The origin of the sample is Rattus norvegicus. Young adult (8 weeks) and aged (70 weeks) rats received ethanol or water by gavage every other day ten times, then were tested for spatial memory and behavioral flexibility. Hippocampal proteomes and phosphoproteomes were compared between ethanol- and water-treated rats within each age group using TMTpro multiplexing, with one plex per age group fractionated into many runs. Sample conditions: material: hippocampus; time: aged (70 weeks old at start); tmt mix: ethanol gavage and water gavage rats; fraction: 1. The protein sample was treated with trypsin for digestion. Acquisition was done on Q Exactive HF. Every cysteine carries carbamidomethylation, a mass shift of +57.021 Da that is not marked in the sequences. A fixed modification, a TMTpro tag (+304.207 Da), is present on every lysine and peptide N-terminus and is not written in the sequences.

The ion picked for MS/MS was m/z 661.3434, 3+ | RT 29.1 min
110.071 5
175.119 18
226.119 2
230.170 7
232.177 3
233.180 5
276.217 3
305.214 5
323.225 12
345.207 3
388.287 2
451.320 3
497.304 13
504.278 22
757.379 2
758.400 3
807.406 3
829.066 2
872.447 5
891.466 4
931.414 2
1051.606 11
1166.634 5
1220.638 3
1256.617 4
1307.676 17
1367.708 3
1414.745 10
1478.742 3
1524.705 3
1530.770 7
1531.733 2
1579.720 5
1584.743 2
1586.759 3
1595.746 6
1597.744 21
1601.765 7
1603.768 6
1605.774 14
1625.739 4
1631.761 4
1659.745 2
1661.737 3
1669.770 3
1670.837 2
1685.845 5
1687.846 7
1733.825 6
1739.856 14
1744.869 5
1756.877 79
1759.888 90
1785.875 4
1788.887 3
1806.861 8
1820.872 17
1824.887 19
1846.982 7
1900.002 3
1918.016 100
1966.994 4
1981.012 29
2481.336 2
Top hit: M[+15.9949]YNSDKDTVER
Assignment confidence: 0.80
Neutral mass: 1981.008 Da
Fragment ions: 175.119 [y1] | 504.278 [y4] | 1051.606 [y6] | 1166.634 [y7] | 1367.708 [y9] | 1530.770 [y10] | 931.414 [b5] | 1478.742 [b7] | 757.379 [y10-NH3(2+)] | 1414.745 [b7-CH4SO] | 305.214 [tag ion]